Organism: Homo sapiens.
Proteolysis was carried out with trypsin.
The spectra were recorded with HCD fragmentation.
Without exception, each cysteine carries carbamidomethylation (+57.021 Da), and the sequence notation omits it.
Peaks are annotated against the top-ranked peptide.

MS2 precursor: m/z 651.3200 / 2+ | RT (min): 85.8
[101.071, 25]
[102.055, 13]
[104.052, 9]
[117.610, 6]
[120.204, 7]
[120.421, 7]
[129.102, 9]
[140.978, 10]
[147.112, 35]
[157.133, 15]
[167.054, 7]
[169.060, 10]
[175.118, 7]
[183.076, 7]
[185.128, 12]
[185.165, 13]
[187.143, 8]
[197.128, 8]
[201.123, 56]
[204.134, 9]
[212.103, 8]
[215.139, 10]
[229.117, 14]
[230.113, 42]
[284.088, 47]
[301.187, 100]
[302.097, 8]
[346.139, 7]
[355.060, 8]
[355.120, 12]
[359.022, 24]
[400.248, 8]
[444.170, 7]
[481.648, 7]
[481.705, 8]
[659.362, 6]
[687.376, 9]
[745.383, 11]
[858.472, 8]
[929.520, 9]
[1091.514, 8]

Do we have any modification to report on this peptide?
Yes. Modification entry: acetylation on the N-terminus.

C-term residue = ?
Lysine (K)

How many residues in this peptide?
13 residues.

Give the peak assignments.
147.112 → y1
204.134 → y2
301.187 → y3
400.248 → y4
745.383 → y7
858.472 → y8
929.520 → y9
302.097 → b3
444.170 → b5
129.102 → y1-H2O
169.060 → b2-H2O
284.088 → b3-H2O
355.120 → b4-H2O
102.055 → a1
157.133 → int AI-CO
185.128 → int AI
197.128 → int VP
346.139 → int VDM
104.052 → M immonium

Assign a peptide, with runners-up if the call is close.
[Acetyl]-SGDAAIVDMVPGK (near certain, 99%)

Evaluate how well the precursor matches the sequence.
That is an error of -6.0 ppm, since the calculated m/z is 651.3239.

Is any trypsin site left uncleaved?
None present.

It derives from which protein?
Elongation factor 1-alpha 1 (EEF1A1, P68104), residues 396 to 408; the same sequence is also encoded elsewhere (other genes: 1).

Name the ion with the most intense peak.
m/z 301.187 is assigned as y3, that is, the last 3 residues (PGK), charge 1+.